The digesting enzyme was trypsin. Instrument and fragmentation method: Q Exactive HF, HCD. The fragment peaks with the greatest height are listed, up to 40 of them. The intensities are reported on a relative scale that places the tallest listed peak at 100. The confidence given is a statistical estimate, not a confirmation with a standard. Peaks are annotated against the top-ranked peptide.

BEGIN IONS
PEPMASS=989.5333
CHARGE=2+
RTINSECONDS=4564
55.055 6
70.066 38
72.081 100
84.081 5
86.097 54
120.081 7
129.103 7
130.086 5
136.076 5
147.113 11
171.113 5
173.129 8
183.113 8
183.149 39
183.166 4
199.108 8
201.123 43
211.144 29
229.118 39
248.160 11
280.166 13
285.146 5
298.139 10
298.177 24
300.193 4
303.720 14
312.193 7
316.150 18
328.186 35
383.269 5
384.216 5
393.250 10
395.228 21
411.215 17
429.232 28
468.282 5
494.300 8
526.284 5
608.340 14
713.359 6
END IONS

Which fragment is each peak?
147.113: y1; 248.160: y2; 395.228: y3; 494.300: y4; 608.340: y6; 229.118: b2; 328.186: b3; 429.232: b4; 526.284: b5; 129.103: y1-H2O; 130.086: y1-NH3; 201.123: a2; 300.193: a3; 171.113: int. LG; 183.149: int. PL-CO; 199.108: int. TP; 211.144: int. PL; 280.166: int. VTP-H2O; 298.139: int. DVT-H2O; 298.177: int. VTP; 312.193: int. TPL; 316.150: int. DVT; 468.282: int. PLSLG; 70.066: Imm-P; 72.081: Imm-V; 84.081: Imm-K-NH3; 86.097: Imm-L/I; 120.081: Imm-F

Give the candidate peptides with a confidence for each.
  LDVTPLSLGIETMGGVFTK | 99%

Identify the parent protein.
Chaperone protein DnaK (dnaK, A0ABN9YJH5), residues 363 to 381.